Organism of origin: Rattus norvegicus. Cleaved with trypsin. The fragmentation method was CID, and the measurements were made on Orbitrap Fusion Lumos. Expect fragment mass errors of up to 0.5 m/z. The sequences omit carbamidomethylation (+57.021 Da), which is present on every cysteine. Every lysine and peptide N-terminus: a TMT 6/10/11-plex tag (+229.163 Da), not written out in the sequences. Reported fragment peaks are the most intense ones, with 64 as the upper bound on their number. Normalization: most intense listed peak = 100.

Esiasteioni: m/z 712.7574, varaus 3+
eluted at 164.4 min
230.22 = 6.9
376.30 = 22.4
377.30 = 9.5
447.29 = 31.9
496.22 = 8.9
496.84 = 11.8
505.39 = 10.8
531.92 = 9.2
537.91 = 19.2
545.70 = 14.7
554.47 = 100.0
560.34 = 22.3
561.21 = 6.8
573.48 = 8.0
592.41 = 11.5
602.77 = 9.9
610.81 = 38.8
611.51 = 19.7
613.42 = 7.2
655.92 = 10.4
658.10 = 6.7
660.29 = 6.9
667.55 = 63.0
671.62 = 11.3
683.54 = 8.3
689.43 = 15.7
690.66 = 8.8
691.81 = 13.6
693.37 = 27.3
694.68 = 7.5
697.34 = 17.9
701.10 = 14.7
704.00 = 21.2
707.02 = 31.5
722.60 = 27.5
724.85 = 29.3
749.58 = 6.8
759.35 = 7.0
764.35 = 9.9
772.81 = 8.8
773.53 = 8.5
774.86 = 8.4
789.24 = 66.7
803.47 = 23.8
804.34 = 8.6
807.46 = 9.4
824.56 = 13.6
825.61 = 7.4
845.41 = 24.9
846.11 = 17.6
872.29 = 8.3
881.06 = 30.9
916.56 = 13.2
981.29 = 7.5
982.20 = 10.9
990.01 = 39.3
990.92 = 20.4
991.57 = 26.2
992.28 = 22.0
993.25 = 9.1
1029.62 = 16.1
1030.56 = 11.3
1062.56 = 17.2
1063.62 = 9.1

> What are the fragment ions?
376.30 y1, 447.29 y2, 496.84 b4++, 554.47 b5++, 560.34 y3, 561.21 y3 M+1, 610.81 b6++, 667.55 b7++, 689.43 y4, 707.02 prec-H2O+++, 724.85 b8++, 789.24 b9++, 803.47 y5, 804.34 y5 M+1, 845.41 b10++, 881.06 b11++, 916.56 y6, 1029.62 y7, 1030.56 y7 M+1

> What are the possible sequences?
NKYQDILNEIAK
Certainty: 99%

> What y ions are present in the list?
y1, y2, y3, y4, y5, y6 and y7.